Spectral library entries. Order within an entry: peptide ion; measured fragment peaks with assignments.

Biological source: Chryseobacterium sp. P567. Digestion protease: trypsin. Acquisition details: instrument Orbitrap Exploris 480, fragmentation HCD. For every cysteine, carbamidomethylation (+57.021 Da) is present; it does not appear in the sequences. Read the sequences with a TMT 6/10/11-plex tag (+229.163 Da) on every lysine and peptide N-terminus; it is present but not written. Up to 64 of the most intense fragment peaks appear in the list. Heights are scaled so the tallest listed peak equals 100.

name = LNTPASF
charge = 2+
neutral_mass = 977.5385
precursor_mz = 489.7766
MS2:
110.0709 (Intensität 2)
120.0805 (Intensität 62) [immonium F]
136.0755 (Intensität 8)
141.1021 (Intensität 6) [int PA-CO]
159.0763 (Intensität 2) [int AS]
159.0914 (Intensität 1)
166.0860 (Intensität 68) [y1]
169.0969 (Intensität 8) [int PA]
189.1019 (Intensität 1)
201.1231 (Intensität 1)
202.0774 (Intensität 8)
207.1125 (Intensität 12)
228.1339 (Intensität 1)
230.1699 (Intensität 18) [intact tag]
235.1074 (Intensität 8) [y2-H2O]
238.1185 (Intensität 3) [int PAS-H2O]
253.1180 (Intensität 35) [y2]
256.1290 (Intensität 7) [int PAS]
256.6731 (Intensität 5)
260.1384 (Intensität 2)
262.1506 (Intensität 4)
265.6783 (Intensität 7)
270.6705 (Intensität 5)
279.6755 (Intensität 1)
305.1995 (Intensität 6)
305.6901 (Intensität 3)
306.1443 (Intensität 3) [y3-H2O]
314.2046 (Intensität 2)
315.2589 (Intensität 6) [a1]
319.1967 (Intensität 2)
328.2014 (Intensität 1)
343.2539 (Intensität 15) [b1]
376.2755 (Intensität 9)
401.2343 (Intensität 1)
403.1976 (Intensität 4) [y4-H2O]
421.2079 (Intensität 2) [y4]
429.3013 (Intensität 3) [a2]
457.2968 (Intensität 39) [b2]
463.3073 (Intensität 2)
473.2911 (Intensität 5)
473.3288 (Intensität 2)
486.3228 (Intensität 1)
514.3170 (Intensität 15)
530.3493 (Intensität 27) [a3]
540.3337 (Intensität 22) [b3-H2O]
558.3441 (Intensität 100) [b3]
593.3964 (Intensität 2)
608.3651 (Intensität 1)
611.3704 (Intensität 5)
627.4023 (Intensität 2) [a4]
637.3866 (Intensität 5) [b4-H2O]
645.3832 (Intensität 1)
654.4136 (Intensität 2)
655.3959 (Intensität 4) [b4]
682.4084 (Intensität 1)
695.3931 (Intensität 2)
698.4390 (Intensität 26) [a5]
708.4222 (Intensität 2) [b5-H2O]
709.4088 (Intensität 1) [b5-NH3]
726.4334 (Intensität 39) [b5]
735.3817 (Intensität 1)
785.4706 (Intensität 8) [a6]
795.4551 (Intensität 6) [b6-H2O]
813.4651 (Intensität 10) [b6]
Certainty: 99%

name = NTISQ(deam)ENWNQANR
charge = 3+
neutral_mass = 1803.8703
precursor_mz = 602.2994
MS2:
110.0711 (Intensität 12)
159.0917 (Intensität 9) [immonium W]
166.0611 (Intensität 3)
175.1190 (Intensität 7) [y1]
200.1395 (Intensität 4)
202.0777 (Intensität 13)
207.1241 (Intensität 7)
228.1343 (Intensität 6)
230.1702 (Intensität 23) [intact tag]
235.1191 (Intensität 16)
251.1500 (Intensität 2)
282.6769 (Intensität 2)
316.2184 (Intensität 3) [a1]
329.1824 (Intensität 3)
339.2144 (Intensität 2)
339.7163 (Intensität 15)
344.2130 (Intensität 16) [b1]
345.1995 (Intensität 2)
348.2038 (Intensität 3)
353.7137 (Intensität 20)
358.2656 (Intensität 3)
360.1992 (Intensität 3) [y3]
371.2045 (Intensität 3)
376.2762 (Intensität 6)
386.2599 (Intensität 4)
396.2581 (Intensität 9)
410.2563 (Intensität 14)
437.3073 (Intensität 15)
444.3156 (Intensität 4)
444.7667 (Intensität 4)
445.2611 (Intensität 27) [b2]
453.2795 (Intensität 6)
455.2817 (Intensität 2)
458.2703 (Intensität 3)
458.7637 (Intensität 6)
462.2462 (Intensität 6)
466.7751 (Intensität 5)
467.2771 (Intensität 30)
471.3056 (Intensität 4)
472.3082 (Intensität 31)
473.2558 (Intensität 79)
488.2577 (Intensität 4) [y4]
509.8217 (Intensität 7)
523.8204 (Intensität 5)
546.3127 (Intensität 3)
552.3308 (Intensität 8)
557.2772 (Intensität 2)
558.3441 (Intensität 6) [b3]
574.3036 (Intensität 100)
574.3657 (Intensität 20)
575.3302 (Intensität 2)
585.2731 (Intensität 5) [y5-NH3]
585.3347 (Intensität 4)
593.8472 (Intensität 3)
627.3661 (Intensität 2) [b4-H2O]
632.3547 (Intensität 2)
645.3790 (Intensität 4) [b4]
706.4197 (Intensität 7)
715.3882 (Intensität 2)
774.4182 (Intensität 4) [b5]
788.3807 (Intensität 3) [y6]
902.4199 (Intensität 2) [y7]
903.4632 (Intensität 4) [b6]
1017.5055 (Intensität 4) [b7]
Certainty: 99%